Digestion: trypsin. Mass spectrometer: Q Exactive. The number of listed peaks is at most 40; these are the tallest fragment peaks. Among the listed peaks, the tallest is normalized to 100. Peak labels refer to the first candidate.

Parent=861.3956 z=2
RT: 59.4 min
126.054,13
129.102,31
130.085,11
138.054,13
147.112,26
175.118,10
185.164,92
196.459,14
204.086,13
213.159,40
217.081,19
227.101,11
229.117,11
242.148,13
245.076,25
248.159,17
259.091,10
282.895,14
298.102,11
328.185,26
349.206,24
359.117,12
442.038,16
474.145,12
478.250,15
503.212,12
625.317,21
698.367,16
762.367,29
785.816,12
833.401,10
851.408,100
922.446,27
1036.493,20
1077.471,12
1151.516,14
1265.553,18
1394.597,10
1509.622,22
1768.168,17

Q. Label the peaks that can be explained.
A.
147.112: y1
248.159: y2
349.206: y3
478.250: y4
625.317: y5
851.408: y7
922.446: y8
1036.493: y9
1151.516: y10
1265.553: y11
1394.597: y12
1509.622: y13
213.159: b2
328.185: b3
129.102: y1-H2O
130.085: y1-NH3
833.401: y7-H2O
185.164: a2
217.081: DE-CO internal
227.101: PE internal
229.117: LD internal
245.076: DE internal
359.117: DEN internal
474.145: DEND internal
503.212: PEFE internal

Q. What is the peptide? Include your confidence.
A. VLDENDNAPEFETTK [high]

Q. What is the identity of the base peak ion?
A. m/z 851.408 is due to y7, that is, the last 7 residues (PEFETTK), charge 1+.